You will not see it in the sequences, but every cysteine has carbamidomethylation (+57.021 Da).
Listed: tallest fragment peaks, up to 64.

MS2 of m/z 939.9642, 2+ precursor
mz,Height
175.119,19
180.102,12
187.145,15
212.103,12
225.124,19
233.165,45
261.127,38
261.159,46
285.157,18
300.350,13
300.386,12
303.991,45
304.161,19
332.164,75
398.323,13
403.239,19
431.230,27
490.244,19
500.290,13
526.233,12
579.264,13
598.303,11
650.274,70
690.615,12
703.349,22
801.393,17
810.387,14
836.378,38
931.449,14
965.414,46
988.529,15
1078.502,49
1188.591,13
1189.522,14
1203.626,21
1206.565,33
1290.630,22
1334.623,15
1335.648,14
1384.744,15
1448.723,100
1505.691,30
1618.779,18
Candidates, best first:
* IFLGNQQLESVCWER [0.99]
Calculated mass: 1877.9094 Da
Share of listed intensity explained: 45%
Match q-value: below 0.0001
Protein match: Lethal giant larvae homolog 1 (Drosophila) (LLGL1, A1A4K4)
Position in protein: 233-247
Organism: Bos taurus
Measured neutral mass: 1877.914 Da
Labelled peaks: 175.119 -> y1 | 233.165 -> a2 | 261.159 -> b2 | 285.157 -> int LGN | 304.161 -> y2 | 490.244 -> y3 | 650.274 -> y4 | 836.378 -> y6 | 931.449 -> precursor-NH3²⁺ | 965.414 -> y7 | 1078.502 -> y8 | 1189.522 -> y9-NH3 | 1206.565 -> y9 | 1334.623 -> y10 | 1505.691 -> y12 | 1618.779 -> y13

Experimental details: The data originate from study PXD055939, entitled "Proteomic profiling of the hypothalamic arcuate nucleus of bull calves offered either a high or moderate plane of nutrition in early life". The sample derives from Bos taurus. Sample conditions: material: hypothalamic arcuate nucleus. The sample was digested using trypsin. The measurements used Q Exactive HF as the mass spectrometer and HCD for fragmentation.